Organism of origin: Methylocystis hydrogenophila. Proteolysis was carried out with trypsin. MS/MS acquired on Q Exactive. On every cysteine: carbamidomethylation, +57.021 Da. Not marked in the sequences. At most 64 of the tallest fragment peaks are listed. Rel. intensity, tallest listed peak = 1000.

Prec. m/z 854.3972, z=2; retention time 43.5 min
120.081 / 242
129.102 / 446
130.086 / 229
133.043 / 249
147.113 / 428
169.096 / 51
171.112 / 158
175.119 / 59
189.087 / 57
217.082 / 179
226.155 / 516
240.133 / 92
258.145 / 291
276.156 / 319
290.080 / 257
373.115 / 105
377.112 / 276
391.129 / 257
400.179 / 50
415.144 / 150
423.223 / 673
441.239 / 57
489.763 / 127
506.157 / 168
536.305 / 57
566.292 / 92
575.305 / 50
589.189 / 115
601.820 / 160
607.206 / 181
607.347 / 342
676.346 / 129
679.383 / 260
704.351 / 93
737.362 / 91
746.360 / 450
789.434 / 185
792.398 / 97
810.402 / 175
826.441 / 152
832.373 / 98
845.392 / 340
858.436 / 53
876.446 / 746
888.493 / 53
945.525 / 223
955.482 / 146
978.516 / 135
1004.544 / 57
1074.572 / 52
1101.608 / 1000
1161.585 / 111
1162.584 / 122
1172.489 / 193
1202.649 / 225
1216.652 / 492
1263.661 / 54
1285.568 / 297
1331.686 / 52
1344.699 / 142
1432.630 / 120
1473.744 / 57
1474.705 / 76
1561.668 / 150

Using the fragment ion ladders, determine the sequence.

With a charge of 2+, the precursor at m/z 854.3972 amounts to 1706.780 Da as a neutral molecule.

Reading the y ions from the C-terminus, with water plus a proton (19.018) as the start:
y1 147.113: +128.095 = K
y2 276.156: +129.043 = E
y3 423.223: +147.067 = F
y4 536.305: +113.082 = L/I
y5 607.347: +71.042 = A
y? 876.446: +269.099 = an unresolved gap
y? 1004.544: +128.098 = K
y? 1101.608: +97.064 = P
y? 1202.649: +101.041 = T
y? 1331.686: +129.037 = E
MH+ - last y ion: 376.10 = an unresolved gap

b fragments, read from the N-terminus, starting with one proton (1.007):
b2 217.082: +216.075 = a gap (could be D + T, or E + S, in either order)
b3 377.112: +160.030 = C(+57.02)
b4 506.157: +129.045 = E
b5 607.206: +101.049 = T
b? 1172.489: +565.283 = an unresolved gap
b? 1285.568: +113.079 = L/I
b? 1432.630: +147.062 = F
b? 1561.668: +129.038 = E
From: last b ion; to: whole peptide (MH+ - H2O); difference: 128.11 = K

Reading, N- to C-terminus: (216.075 Da)CETPK(269.099 Da)ALFEK (unresolved stretches are given as masses). Each L may be isoleucine.

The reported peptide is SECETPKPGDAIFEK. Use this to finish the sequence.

- SE: calculated 216.075, observed 216.075
- PGD: calculated 269.101, observed 269.099
The whole peptide comes to 1706.782 Da, against 1706.780 measured.

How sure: 0.99
Annotation: y1+ (147.113) | y2+ (276.156) | y3+ (423.223) | y4+ (536.305) | y5+ (607.347) | y8+ (876.446) | y9+ (1004.544) | y10+ (1101.608) | y11+ (1202.649) | y11++ (601.820) | y12+ (1331.686) | y13++ (746.360) | b2+ (217.082) | b3+ (377.112) | b4+ (506.157) | b5+ (607.206) | b11+ (1172.489) | b12+ (1285.568) | b13+ (1432.630) | b14+ (1561.668) | y1-H2O+ (129.102) | y1-NH3+ (130.086) | y2-H2O+ (258.145) | y6-H2O+ (704.351) | y8-H2O+ (858.436) | y13-NH3+ (1474.705) | y13-H2O++ (737.362) | b5-H2O+ (589.189) | a2+ (189.087) | p-H2O++ (845.392) | internal-PK (226.155) | internal-EC (290.080) | internal-CET-H2O (373.115) | internal-CET (391.129) | internal-PKPGDA (566.292) | imm F (120.081) | imm C(cam) (133.043)